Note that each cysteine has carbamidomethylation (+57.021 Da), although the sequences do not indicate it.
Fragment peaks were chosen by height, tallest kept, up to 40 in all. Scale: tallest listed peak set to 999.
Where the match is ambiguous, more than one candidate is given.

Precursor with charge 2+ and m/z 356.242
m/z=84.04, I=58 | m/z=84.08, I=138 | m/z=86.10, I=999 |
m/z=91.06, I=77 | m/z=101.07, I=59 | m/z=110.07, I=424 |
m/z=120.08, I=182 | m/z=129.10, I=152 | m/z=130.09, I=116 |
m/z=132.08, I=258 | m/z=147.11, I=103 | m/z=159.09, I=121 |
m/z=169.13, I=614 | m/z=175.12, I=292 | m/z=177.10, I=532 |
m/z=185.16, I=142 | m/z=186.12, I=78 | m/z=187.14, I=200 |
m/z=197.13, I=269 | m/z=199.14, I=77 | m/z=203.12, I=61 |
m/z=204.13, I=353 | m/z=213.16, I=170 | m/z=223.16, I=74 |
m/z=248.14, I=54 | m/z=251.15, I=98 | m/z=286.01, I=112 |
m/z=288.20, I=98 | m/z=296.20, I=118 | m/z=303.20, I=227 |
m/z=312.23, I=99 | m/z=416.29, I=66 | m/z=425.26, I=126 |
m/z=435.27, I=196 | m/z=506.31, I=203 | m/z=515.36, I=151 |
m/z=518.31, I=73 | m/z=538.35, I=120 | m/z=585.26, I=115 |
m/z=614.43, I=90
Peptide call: PVVLVGK (prob. 99%)
Mods: none
Molecular formula: C34H62N8O8
Monoisotopic mass: 710.4691 Da
Bonds covered: 6 of 6
Species: Cupriavidus metallidurans
Observed mass: 710.469 Da
Peaks accounted for: 86.10 imm. L/I; 169.13 a2; 204.13 y2; 197.13 b2; 303.20 y3; 213.16 internal-VL; 129.10 y1-H2O; 515.36 y5; 185.16 internal-VL-CO; 84.08 imm. K-NH3; 296.20 b3; 130.09 y1-NH3; 147.11 y1; 312.23 internal-VVL; 614.43 y6; 186.12 y2-H2O; 199.14 internal-VV; 416.29 y4

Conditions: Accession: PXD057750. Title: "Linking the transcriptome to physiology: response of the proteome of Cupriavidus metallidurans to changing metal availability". organism=Cupriavidus metallidurans CH34. Proteins were subjected to digestion with trypsin. Data were collected with HCD fragmentation on Orbitrap Exploris 480.